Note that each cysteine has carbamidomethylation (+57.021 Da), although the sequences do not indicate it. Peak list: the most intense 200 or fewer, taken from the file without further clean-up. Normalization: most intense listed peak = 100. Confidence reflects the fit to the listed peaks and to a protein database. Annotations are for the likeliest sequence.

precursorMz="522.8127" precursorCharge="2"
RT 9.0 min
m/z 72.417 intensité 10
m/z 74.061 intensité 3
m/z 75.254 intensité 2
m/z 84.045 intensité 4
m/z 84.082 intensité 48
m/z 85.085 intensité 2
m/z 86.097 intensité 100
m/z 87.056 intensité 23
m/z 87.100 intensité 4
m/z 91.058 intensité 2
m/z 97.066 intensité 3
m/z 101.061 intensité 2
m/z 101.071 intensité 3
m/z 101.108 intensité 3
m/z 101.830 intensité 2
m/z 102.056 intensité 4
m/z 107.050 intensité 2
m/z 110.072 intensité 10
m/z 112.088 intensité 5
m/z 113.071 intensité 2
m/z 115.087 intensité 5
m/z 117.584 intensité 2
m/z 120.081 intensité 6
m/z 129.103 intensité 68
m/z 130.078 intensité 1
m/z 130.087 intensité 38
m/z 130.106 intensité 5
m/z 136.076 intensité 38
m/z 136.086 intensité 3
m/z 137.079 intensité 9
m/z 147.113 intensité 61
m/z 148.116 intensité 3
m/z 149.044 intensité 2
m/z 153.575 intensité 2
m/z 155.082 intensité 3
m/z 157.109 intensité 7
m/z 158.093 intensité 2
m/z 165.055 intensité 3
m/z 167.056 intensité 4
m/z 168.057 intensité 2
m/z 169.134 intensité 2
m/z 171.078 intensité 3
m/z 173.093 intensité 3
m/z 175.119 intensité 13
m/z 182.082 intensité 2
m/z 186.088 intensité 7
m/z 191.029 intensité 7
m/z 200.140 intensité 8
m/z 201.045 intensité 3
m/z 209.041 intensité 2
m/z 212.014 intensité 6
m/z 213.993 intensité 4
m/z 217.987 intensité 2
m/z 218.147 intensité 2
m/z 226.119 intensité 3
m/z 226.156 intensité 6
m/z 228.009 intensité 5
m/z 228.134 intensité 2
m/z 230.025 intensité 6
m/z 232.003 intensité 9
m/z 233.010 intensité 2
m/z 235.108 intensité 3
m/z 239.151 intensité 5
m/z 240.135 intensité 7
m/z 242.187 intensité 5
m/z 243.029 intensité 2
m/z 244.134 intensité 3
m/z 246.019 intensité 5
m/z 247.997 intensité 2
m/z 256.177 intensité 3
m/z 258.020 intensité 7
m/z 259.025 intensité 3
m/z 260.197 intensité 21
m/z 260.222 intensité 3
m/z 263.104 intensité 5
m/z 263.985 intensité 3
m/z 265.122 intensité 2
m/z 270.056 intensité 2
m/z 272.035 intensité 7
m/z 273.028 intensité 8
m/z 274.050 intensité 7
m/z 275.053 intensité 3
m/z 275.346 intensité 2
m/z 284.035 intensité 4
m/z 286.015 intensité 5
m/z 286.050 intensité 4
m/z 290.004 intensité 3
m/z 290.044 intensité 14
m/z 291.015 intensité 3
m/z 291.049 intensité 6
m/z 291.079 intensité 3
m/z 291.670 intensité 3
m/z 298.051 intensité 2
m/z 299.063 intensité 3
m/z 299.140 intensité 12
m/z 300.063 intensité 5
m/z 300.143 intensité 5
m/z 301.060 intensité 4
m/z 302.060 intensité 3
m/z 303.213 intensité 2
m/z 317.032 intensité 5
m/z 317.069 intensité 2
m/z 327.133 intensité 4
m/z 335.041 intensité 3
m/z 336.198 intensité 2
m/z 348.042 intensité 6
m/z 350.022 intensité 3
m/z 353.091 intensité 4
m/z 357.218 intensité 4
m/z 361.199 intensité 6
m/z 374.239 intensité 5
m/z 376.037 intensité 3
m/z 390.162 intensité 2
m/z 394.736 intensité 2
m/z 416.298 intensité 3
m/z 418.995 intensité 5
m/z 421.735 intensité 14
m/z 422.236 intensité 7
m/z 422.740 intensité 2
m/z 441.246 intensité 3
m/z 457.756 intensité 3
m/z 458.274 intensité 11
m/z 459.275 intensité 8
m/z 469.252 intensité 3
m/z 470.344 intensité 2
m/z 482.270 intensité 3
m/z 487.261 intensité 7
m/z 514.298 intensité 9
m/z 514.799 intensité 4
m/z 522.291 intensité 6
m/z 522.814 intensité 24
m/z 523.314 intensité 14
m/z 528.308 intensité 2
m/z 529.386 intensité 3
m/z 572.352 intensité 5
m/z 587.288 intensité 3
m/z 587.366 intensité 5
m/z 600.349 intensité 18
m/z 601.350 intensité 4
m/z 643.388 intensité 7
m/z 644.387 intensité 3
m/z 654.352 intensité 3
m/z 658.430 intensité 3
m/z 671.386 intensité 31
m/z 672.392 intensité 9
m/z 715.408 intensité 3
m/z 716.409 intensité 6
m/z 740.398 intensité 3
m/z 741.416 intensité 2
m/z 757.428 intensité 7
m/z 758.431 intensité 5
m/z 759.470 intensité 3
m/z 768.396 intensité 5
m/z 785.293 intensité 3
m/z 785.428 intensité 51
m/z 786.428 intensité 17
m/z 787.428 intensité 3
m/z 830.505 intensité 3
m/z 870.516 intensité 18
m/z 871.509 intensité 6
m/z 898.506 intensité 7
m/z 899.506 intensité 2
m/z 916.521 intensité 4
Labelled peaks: 147.11: y1 +K, 260.20: y2 +L, 374.24: y3 +N, 487.26: b4, 244.13: b4(2+), 600.35: b5 +L, 671.39: b6 +A, 336.20: b6(2+), 785.43: b7 +N, 898.51: b8 +L, 129.10: y1-H2O, 130.09: y1-NH3, 242.19: y2-H2O, 357.22: y3-NH3, 870.52: y8-H2O, 469.25: b4-H2O, 291.67: b5-H2O(2+), 654.35: b6-NH3, 768.40: b7-NH3, 441.25: b8-NH3(2+), 572.35: a5, 643.39: a6, 757.43: a7, 514.30: parent-NH3(2+), 522.81: parent(2+), 74.06: imm. T, 84.05: imm. Q-NH3, 84.08: imm. K-NH3, 86.10: imm. L/I, 87.06: imm. N, 101.07: imm. Q, 101.11: imm. K, 112.09: imm. R-NH3, 85.09: imm. K-NH3 13C, 87.10: imm. L/I 13C, 130.11: y1-H2O 13C, 148.12: y1 13C, 514.80: parent-NH3(2+) 13C, 523.31: parent(2+) 13C, 601.35: b5 13C, 644.39: a6 13C, 672.39: b6 13C, 758.43: a7 13C, 786.43: b7 13C, 787.43: b7 13C2, 899.51: b8 13C
Best hit: RQTTLANLK
Reliability: confident
Other candidates: none close
Formula: C44H81N15O14
Theoretical neutral mass: 1043.6087 Da
Bonds covered: 5 of 8
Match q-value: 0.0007
Source protein: Small ribosomal subunit protein bS1 (rpsA, A0A0K2G782)
Precursor neutral mass: 1043.611 Da
Order not fixed by the main ion series: R1-T4

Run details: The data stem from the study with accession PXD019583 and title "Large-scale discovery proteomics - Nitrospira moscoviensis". Source organism: Nitrospira moscoviensis. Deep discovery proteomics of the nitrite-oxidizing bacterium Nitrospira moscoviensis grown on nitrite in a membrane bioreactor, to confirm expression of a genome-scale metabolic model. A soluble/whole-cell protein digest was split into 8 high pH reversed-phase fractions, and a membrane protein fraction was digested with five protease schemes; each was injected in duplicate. The sample: strain: M-1; genome: NZ_CP011801.1; material: cells; medium: NOB mineral salts medium with nitrite; setting: membrane bioreactor, steady state; extract: membrane protein fraction (DDM solubilised). Digest: trypsin. Instrument | Q Exactive.